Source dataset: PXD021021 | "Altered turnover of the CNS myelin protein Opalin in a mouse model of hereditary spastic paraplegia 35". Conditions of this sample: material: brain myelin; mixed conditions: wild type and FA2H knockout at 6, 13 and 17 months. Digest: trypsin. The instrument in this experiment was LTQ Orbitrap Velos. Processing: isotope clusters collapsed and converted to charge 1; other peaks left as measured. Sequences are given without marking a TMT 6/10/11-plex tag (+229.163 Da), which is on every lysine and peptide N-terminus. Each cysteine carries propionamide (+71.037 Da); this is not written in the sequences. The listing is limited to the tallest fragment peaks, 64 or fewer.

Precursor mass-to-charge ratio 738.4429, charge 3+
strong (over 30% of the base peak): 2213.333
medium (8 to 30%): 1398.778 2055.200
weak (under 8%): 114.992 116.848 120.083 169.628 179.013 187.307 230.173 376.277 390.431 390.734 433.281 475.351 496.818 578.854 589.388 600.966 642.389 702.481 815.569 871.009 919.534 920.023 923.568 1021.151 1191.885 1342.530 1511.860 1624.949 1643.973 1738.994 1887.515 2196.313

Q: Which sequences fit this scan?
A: YLKEYQDLLNVK - 99%

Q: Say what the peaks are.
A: 230.173 = intact tag, 376.277 = y_1, 475.351 = y_2, 496.818 = b_4^2+, 589.388 = y_3, 642.389 = b_6^2+, 702.481 = y_4, 815.569 = y_5, 919.534 = b_11^2+, 1398.778 = b_7, 1511.860 = b_8, 1624.949 = b_9, 1738.994 = b_10, 2213.333 = parent